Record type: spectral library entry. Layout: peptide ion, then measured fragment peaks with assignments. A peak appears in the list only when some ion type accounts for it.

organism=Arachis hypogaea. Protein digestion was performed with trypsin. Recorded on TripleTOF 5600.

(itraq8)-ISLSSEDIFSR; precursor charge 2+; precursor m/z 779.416
158.095: 26.5 (y1-NH3)
175.119: 56.3 (y1)
245.126: 33.5 (y2-NH3)
390.298: 27.8 (a1)
392.191: 37.7 (y3-NH3)
418.296: 84.6 (b1)
505.330: 22.4 (b2)
522.310: 100.0 (y4)
637.336: 34.2 (y5)
940.421: 39.8 (y8)
1036.549: 40.8 (b7)
1140.556: 97.8 (y10)
Estimated confidence: 0.99

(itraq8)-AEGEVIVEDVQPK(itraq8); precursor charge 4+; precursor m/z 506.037
102.055: 8.1 (imm E)
305.209: 11.8 (cleaved tag)
344.144: 31.7 (int. VED)
376.253: 42.6 (b1)
451.314: 51.4 (y1)
477.298: 7.6 (a2)
530.355: 5.6 (y2-H2O)
548.367: 100.0 (y2)
562.305: 17.7 (b3)
659.403: 12.0 (y3-NH3)
691.349: 97.9 (b4)
772.416: 5.6 (b5-H2O)
790.417: 58.3 (b5)
903.524: 7.6 (b6)
1002.575: 7.4 (b7)
1246.656: 8.4 (b9)
Estimated confidence: 0.99

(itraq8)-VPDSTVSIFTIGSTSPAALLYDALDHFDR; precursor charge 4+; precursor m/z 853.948
136.076: 7.7 (imm Y)
169.098: 10.2 (int. PA)
175.118: 15.7 (y1)
187.145: 10.7 (int. TI-CO)
213.085: 6.3 (int. PD)
215.138: 8.7 (int. TI)
240.132: 14.7 (int. PAA)
256.129: 7.5 (int. SPA)
305.212: 12.9 (cleaved tag)
353.215: 10.4 (int. PAAL)
404.278: 100.0 (b1)
574.278: 36.7 (y4)
616.357: 10.2 (b3)
703.388: 6.6 (b4)
786.433: 15.3 (b5-H2O)
802.385: 7.5 (y6)
804.427: 10.7 (b5)
873.409: 14.3 (y7)
885.496: 9.1 (b6-H2O)
903.511: 9.0 (b6)
972.542: 14.5 (b7-H2O)
988.458: 9.7 (y8)
990.555: 9.1 (b7)
1103.617: 6.7 (b8)
1151.532: 16.7 (y9)
1264.602: 8.3 (y10)
1377.671: 9.1 (y11)
1616.787: 7.9 (y14)
Estimated confidence: 0.99

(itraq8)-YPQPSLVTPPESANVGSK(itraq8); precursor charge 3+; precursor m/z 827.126
136.077: 32.5 (imm Y)
305.211: 17.5 (cleaved tag)
440.284: 19.3 (a1)
451.312: 13.9 (y1)
468.272: 100.0 (b1)
482.225: 6.4 (int. PPESA)
538.346: 12.4 (y2)
595.374: 26.4 (y3)
665.397: 6.4 (a3)
693.398: 20.1 (b3)
808.475: 11.0 (y5)
966.555: 7.0 (y7)
990.572: 15.9 (b6)
1089.608: 6.7 (b7)
1289.707: 38.9 (y10)
Estimated confidence: 0.99